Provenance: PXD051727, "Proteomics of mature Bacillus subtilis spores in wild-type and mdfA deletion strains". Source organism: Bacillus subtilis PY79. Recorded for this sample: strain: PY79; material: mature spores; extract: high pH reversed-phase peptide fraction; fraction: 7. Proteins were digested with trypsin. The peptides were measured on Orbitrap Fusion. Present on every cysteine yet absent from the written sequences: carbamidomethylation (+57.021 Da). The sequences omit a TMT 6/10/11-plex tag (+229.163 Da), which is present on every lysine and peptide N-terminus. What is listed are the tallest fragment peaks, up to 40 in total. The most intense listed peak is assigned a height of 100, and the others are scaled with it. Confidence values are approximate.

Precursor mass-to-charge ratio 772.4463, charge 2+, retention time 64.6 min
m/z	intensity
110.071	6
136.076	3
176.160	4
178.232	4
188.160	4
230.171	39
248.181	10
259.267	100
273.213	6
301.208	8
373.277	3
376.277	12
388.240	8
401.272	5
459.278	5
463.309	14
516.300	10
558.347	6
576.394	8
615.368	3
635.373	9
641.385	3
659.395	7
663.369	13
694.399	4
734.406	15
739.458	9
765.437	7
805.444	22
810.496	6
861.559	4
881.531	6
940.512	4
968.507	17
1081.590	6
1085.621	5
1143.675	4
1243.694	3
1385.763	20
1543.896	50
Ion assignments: 1543.896: p; 230.171: whole tag; 805.444: b7; 968.507: b8; 734.406: b6; 463.309: y2; 663.369: b5; 376.277: y1; 516.300: b4; 739.458: y4; 635.373: a5; 388.240: b2; 576.394: y3; 301.208: b1; 810.496: y5; 881.531: y6; 1081.590: b9; 273.213: a1; 459.278: b3; 1085.621: y8; 940.512: a8; 1243.694: y10; 136.076: immonium Y
What it could be:
1. ASAGFAAYISK	99%
PTMs: only the fixed ones
Bonds covered: 10 of 10
Protein's organism: Bacillus subtilis
Precursor neutral mass: 1542.878 Da